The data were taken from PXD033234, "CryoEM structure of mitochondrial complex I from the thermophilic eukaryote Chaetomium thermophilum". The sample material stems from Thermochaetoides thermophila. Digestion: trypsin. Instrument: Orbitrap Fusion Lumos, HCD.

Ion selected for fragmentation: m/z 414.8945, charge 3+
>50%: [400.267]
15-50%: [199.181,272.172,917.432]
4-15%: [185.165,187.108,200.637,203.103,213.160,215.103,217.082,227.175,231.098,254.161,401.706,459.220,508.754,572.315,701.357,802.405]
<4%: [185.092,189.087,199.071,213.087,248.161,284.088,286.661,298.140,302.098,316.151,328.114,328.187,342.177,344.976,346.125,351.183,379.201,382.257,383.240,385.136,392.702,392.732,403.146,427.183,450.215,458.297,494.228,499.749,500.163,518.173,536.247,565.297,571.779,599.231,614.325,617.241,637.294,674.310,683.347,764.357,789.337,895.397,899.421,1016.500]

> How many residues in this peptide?
11 residues in total.

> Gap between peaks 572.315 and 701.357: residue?
Spacing 129.042 -> glutamate (E), residue mass 129.043.

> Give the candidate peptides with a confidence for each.
LLVDTEGDPRK
Confidence in the match: very strong, 99%

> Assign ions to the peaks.
* 400.267 = y_3
* 200.637 = y_3++
* 572.315 = y_5
* 286.661 = y_5++
* 701.357 = y_6
* 351.183 = y_6++
* 802.405 = y_7
* 401.706 = y_7++
* 917.432 = y_8
* 459.220 = y_8++
* 1016.500 = y_9
* 508.754 = y_9++
* 565.297 = y_10++
* 227.175 = b_2
* 382.257 = y_3-H2O
* 383.240 = y_3-NH3
* 683.347 = y_6-H2O
* 342.177 = y_6-H2O++
* 392.702 = y_7-H2O++
* 899.421 = y_8-H2O
* 450.215 = y_8-H2O++
* 499.749 = y_9-H2O++
* 199.181 = a_2
* 185.092 = DP-CO internal
* 185.165 = LV-CO internal
* 187.108 = VD-CO internal
* 189.087 = DT-CO internal
* 199.071 = DT-H2O internal
* 203.103 = TE-CO internal
* 213.087 = DP internal
* 213.160 = LV internal
* 215.103 = VD internal
* 217.082 = DT internal
* 231.098 = TE internal
* 254.161 = PR internal
* 284.088 = EGD-H2O internal
* 298.140 = VDT-H2O internal
* 302.098 = EGD internal
* 316.151 = VDT internal
* 328.114 = DTE-H2O internal
* 328.187 = LVD internal
* 346.125 = DTE internal
* 403.146 = DTEG internal

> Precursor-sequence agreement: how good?
The mass error is +0.1 ppm, as the calculated m/z is 414.8945.

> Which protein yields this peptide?
Uncharacterized protein (CTHT_0007790, G0RYT1, Chaetomium thermophilum), residues 81 to 91.